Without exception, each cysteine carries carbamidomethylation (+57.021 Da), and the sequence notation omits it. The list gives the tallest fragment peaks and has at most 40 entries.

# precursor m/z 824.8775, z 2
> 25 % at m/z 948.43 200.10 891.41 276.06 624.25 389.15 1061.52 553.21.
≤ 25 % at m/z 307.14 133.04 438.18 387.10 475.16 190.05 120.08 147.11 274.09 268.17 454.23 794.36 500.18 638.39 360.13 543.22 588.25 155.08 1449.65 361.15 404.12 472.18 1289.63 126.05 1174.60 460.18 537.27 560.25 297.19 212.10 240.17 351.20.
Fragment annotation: 133.04 [imm(C(cam))] | 147.11 [y(1)] | 155.08 [internal-GP] | 200.10 [b(2)] | 212.10 [internal-GPG] | 268.17 [internal-LGP] | 276.06 [internal-CD] | 307.14 [y(2)] | 360.13 [b(3)] | 389.15 [internal-CDL] | 404.12 [internal-QCD] | 438.18 [y(3)] | 454.23 [internal-PGIAD] | 475.16 [b(4)] | 553.21 [y(4)] | 560.25 [a(5)] | 588.25 [b(5)] | 624.25 [y(5)] | 794.36 [y(7)] | 891.41 [y(8)] | 948.43 [y(9)] | 1061.52 [y(10)] | 1174.60 [y(11)] | 1289.63 [y(12)] | 1449.65 [y(13)]
Likeliest peptide: AQCDLLGPGIADMCK
Probability: 99%
Alternatives: n/a
Modifications: only the fixed ones
Formula: C67H113N19O23S3
Calculated mass: 1647.7419 Da
Measured neutral mass: 1647.740 Da
Stretches of unproven order: A1-Q2, G9-I10

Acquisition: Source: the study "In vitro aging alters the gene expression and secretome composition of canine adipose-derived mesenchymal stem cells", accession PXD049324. Material from Canis lupus familiaris was analysed. Experimental condition: strain: adipose-derived mesenchymal stem cells; material: secretome (conditioned culture medium); health: healthy donor; medium: serum-free DMEM low glucose, 48 h; extract: TCA/deoxycholate protein precipitation, trypsin digest. Enzyme used for proteolysis: trypsin. Data acquired on Q Exactive Plus.